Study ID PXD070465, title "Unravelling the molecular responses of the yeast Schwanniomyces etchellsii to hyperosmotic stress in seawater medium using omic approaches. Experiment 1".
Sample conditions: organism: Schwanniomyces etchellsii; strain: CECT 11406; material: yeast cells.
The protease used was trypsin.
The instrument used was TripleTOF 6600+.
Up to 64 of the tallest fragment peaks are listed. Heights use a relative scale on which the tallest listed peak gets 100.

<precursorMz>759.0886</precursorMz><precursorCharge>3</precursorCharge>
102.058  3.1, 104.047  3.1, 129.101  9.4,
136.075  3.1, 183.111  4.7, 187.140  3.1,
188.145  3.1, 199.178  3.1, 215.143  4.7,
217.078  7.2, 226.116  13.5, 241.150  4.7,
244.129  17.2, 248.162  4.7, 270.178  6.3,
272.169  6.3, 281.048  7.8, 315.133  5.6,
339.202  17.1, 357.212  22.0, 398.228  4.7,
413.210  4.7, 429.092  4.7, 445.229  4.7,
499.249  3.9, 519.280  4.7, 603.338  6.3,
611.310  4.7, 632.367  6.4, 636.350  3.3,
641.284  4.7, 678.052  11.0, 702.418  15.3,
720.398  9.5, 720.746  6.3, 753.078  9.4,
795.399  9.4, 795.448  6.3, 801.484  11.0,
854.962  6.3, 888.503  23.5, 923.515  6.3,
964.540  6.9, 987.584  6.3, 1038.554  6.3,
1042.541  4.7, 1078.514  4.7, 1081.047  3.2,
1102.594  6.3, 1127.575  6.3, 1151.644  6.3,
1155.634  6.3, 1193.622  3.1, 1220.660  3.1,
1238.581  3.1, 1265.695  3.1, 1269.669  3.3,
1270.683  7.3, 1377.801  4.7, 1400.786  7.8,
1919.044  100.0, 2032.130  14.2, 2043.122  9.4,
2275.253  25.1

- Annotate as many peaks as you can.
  [(136.075, "imm(Y)"), (226.116, "b2-H2O"), (244.129, "b2"), (339.202, "b3-H2O"), (357.212, "b3"), (398.228, "y7²⁺"), (519.280, "y5"), (632.367, "y6"), (678.052, "y18³⁺"), (720.746, "y19³⁺"), (753.078, "precursor-H2O³⁺"), (795.448, "y7"), (854.962, "y15²⁺"), (923.515, "y8"), (1038.554, "y9"), (1042.541, "b19-NH3²⁺"), (1151.644, "y10"), (1220.660, "b11-NH3"), (1377.801, "y12"), (1919.044, "y17"), (2032.130, "y18"), (2275.253, "precursor")]

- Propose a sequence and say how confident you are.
  DKLPIDDTLLLDKYLIGSSR, near certain